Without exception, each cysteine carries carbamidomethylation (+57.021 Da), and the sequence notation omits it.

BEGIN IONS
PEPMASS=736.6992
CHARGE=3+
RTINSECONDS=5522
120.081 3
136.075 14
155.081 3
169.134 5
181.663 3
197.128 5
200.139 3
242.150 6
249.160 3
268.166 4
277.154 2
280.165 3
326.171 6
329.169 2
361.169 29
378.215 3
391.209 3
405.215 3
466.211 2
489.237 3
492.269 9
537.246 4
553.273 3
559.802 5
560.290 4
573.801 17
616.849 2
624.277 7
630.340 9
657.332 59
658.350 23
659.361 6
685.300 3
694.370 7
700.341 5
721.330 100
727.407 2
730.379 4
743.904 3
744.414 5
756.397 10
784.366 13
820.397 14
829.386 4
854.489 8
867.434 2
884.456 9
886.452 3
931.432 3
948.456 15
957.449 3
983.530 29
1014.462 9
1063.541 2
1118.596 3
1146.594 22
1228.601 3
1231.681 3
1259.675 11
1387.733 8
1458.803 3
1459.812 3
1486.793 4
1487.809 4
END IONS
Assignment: THLM[Oxidation]DAVPVTLGQEFSGYAR
Chance of being right: 90%
Close rivals: none found
PTMs: oxidation on M4 | Mass error: +3.5 ppm | Matched intensity: 21% | Backbone bonds with an ion: 9 of 19 | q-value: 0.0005 | Source protein: Fumarate hydratase class II (fumC, P9WN93) | Position in protein: 186-205 | Precursor neutral mass: 2207.076 Da
Peak annotations:
120.081,imm. F
136.075,imm. Y
553.273,y5
657.332,y18 3+
685.300,b6
700.341,y6
784.366,b7
829.386,y7
957.449,y8
1014.462,y9
1063.541,b10-H2O
1228.601,y11
Further peaks fit a co-eluting peptide: FSRPGLPVEYLQVPSASM[Oxidation]GR [z=3] - b3 391.209, y4 466.211, y5 537.246, y6 624.277, y7 721.330, y8 820.397, b8 854.489, y9 948.456, b9 983.530, b10 1146.594, b11 1259.675, b12 1387.733

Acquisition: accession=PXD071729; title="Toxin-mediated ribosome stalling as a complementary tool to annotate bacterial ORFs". In terms of species, the sample is from Mycobacterium tuberculosis H37Rv. Enzyme: trypsin. Analysis was carried out on Orbitrap Eclipse.